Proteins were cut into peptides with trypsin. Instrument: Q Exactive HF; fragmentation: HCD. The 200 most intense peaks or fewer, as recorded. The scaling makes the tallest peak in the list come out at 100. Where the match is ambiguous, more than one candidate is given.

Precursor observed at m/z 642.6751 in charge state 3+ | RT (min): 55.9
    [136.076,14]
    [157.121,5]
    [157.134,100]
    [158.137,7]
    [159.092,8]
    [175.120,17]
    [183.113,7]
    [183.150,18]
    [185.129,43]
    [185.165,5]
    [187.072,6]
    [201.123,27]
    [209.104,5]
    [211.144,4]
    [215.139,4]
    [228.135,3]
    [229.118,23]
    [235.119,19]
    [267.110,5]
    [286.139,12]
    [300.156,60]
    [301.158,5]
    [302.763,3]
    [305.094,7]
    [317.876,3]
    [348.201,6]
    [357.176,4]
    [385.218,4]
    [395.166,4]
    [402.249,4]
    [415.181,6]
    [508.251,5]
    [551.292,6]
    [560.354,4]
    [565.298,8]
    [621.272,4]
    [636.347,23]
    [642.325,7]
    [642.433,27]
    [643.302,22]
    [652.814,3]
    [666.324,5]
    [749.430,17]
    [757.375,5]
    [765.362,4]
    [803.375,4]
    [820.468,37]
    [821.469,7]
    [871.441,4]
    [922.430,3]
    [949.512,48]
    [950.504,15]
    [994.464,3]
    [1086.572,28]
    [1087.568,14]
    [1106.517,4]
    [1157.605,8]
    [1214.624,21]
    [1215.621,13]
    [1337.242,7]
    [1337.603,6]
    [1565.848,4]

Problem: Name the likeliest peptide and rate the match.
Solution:
* ALDLGELGAHEALAYNLR - very strong, 99%

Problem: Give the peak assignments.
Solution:
- 136.08: imm. Y
- 157.13: a2
- 158.14: a2 isotope
- 175.12: y1
- 185.13: b2
- 187.07: int. GE
- 201.12: int. LD-CO
- 209.10: int. AH
- 228.14: int. NL
- 229.12: int. LD
- 267.11: int. HE
- 286.14: int. DLG
- 300.16: b3
- 301.16: b3 isotope
- 357.18: int. GELG
- 385.22: y3-NH3
- 395.17: int. GAHE
- 402.25: y3
- 415.18: int. DLGE
- 636.35: y5
- 749.43: y6
- 820.47: y7
- 821.47: y7 isotope
- 871.44: y16 2+
- 949.51: y8
- 1086.57: y9
- 1087.57: y9 isotope
- 1157.61: y10
- 1214.62: y11
- 1215.62: y11 isotope